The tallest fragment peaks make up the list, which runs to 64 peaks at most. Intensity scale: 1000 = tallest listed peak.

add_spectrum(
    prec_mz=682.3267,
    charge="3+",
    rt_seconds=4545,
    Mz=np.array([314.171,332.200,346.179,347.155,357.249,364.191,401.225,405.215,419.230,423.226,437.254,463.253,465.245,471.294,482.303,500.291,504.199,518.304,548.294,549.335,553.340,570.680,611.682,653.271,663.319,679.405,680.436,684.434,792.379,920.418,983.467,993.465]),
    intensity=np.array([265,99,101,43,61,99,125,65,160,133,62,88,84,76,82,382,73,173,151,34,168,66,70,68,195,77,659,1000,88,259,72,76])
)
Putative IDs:
  ALEPEDLSQAAEQDEMRL (90%)
Mods: none
Molecular formula: C84H137N23O34S
Monoisotopic mass: 2043.9419 Da
Share of listed intensity explained: 18%
Backbone bonds with an ion: 5 of 17
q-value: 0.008
Organism: Camelus dromedarius
Observed mass: 2043.958 Da
Assigned peaks: 314.171 [b3]; 548.294 [y4]; 663.319 [y5]; 920.418 [y7]; 983.467 [b9]

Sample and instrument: Sample origin: Camelus dromedarius. Sample conditions: run type: fraction series; material: supraoptic nucleus; setting: winter; extract: aqueous 2,5-dihydroxybenzoic acid extract, C18 HPLC fraction. Digestion enzyme: none used. These spectra were measured on impact HD.